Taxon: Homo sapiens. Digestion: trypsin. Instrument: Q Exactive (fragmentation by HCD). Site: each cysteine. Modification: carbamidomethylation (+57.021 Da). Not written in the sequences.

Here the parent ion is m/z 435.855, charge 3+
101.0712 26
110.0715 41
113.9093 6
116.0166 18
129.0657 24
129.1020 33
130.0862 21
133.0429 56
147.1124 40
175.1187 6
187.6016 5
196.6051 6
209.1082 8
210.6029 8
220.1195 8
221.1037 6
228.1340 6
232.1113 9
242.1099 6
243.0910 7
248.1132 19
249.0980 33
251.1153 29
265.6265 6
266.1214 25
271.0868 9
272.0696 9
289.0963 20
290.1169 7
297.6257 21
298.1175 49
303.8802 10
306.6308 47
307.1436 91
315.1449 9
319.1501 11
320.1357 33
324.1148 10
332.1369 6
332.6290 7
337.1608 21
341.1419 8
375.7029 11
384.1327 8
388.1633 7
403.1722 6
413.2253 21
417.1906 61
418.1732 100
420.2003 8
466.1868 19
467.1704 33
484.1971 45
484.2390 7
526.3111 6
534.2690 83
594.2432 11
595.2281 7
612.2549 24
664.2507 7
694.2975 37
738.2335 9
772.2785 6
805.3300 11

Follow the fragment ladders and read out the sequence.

The precursor at m/z 435.855 with charge 3+ has a neutral mass of 1304.543 Da.

From a start of water plus a proton (19.018), the y ions read from the C-terminal end:
y1 147.1124: +128.0946 = K
y2 307.1436: +160.0312 = C(+57.02)
y4 534.2690: +227.1254 = tentatively A + R, or L/I + N, or Q + V, order unknown
y5 694.2975: +160.0285 = C(+57.02)
From the final y ion to the whole peptide (MH+): 611.25 = unidentified residues

b-ion series, N-terminus onward, starting at 1.007 (a proton):
b2 266.1214: +265.1141 = tentatively H + Q, order unknown
b3 337.1608: +71.0394 = A
b4 484.1971: +147.0363 = M(+15.99)
b5 612.2549: +128.0578 = Q
b6 772.2785: +160.0236 = C(+57.02)

That gives <265.1141>AM[Oxidation]QC<227.1254>CK; these steps do not settle the rest.

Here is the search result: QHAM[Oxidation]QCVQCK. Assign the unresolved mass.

Gap 265.1141 -> QH (265.117)
Gap 227.1254 -> VQ (227.127)
The whole peptide comes to 1304.542 Da, against 1304.543 measured.

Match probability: 0.99
Fragment assignments: 418.1732 (y3-NH3), 307.1436 (y2), 534.2690 (y4), 417.1906 (y3-H2O), 133.0429 (immonium C(cam)), 298.1175 (b5-NH3 2+), 306.6308 (b5 2+), 484.1971 (b4), 110.0715 (immonium H), 147.1124 (y1), 694.2975 (y5), 320.1357 (b3-NH3), 129.1020 (y1-H2O), 249.0980 (b2-NH3), 467.1704 (b4-NH3), 101.0712 (a1), 266.1214 (b2), 612.2549 (b5), 337.1608 (b3), 297.6257 (b5-H2O 2+), 130.0862 (y1-NH3), 289.0963 (internal QC), 466.1868 (b4-H2O), 248.1132 (b2-H2O), 594.2432 (b5-H2O), 319.1501 (b3-H2O), 805.3300 (y6-NH3), 420.2003 (b4-CH4SO), 595.2281 (b5-NH3), 388.1633 (internal QCV), 290.1169 (y2-NH3), 403.1722 (y6-NH3 2+), 228.1340 (internal VQ), 772.2785 (b6)